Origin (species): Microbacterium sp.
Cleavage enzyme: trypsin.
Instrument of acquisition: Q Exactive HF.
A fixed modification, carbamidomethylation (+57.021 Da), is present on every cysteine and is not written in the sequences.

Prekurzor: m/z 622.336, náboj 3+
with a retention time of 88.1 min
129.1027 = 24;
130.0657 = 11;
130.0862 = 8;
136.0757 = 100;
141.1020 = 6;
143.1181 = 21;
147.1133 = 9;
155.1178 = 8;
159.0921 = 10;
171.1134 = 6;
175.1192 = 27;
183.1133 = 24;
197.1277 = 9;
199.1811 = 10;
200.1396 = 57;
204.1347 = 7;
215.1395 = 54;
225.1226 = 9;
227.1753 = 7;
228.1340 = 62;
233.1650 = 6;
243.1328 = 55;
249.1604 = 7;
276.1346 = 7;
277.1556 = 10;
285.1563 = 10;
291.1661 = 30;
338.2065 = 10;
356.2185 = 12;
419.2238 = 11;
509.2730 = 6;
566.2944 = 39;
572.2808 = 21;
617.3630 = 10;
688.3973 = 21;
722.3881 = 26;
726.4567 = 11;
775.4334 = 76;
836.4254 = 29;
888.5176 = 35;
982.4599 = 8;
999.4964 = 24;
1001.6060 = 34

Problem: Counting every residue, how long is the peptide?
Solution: 19 residues in total.

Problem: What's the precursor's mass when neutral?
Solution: The neutral mass is 1863.986 Da, from (m/z − 1.00728) × 3.

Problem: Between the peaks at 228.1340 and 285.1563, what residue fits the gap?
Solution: The interval measures 57.0223 and matches glycine (G), residue mass 57.0215.

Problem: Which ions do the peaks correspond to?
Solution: 147.11 y1 +K, 204.13 y2 +G, 291.17 y3 +S, 419.22 y4 +Q, 566.29 y5 +F, 722.39 y7 +GV, 836.43 y8 +N, 999.50 y9 +Y, 228.13 b2 +NL, 285.16 b3 +G, 129.10 y1-H2O, 130.09 y1-NH3, 982.46 y9-NH3, 509.27 b6-NH3, 200.14 a2, 143.12 internal LG-CO, 171.11 internal LG, 249.16 internal LY-CO, 276.13 internal FQ, 277.16 internal LY, 136.08 Y immonium

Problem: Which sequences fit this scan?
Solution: NLGAVAGLGLYNGVFQSGK
Probability correct: 0.99

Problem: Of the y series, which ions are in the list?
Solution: y1, y2, y3, y4, y5, y7, y8 and y9.